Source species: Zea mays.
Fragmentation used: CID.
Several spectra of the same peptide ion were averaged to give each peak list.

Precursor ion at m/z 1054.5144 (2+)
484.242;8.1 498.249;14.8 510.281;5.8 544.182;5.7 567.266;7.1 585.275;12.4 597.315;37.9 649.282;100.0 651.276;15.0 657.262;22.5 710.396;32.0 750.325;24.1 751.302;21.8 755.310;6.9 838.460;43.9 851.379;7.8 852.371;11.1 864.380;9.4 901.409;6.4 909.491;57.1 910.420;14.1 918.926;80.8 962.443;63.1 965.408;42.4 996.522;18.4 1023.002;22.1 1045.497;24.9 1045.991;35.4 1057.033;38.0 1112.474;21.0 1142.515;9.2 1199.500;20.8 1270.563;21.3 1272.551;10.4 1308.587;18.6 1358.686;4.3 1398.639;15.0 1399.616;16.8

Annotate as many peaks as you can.
649.28 y5+
918.93 y16++
962.44 y17++
909.49 b9+
838.46 b8+
965.41 y8+
597.32 b6+
1045.99 precursor-NH3++
710.40 b7+
1045.50 precursor-H2O++
750.33 y6+
1270.56 y11+
1112.47 y9+
1199.50 y10+
996.52 b10+
1398.64 y12+
498.25 b5+
910.42 y16-NH3++
585.28 y5-CH4SO+
851.38 y7+
901.41 y8-CH4SO+
1358.69 b13+

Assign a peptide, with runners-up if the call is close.
  AISPEVLQASFNTTPEM(ox)EK (prob. 99%)

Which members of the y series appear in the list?
y5, y6, y7, y8, y9, y10, y11, y12, y16 and y17.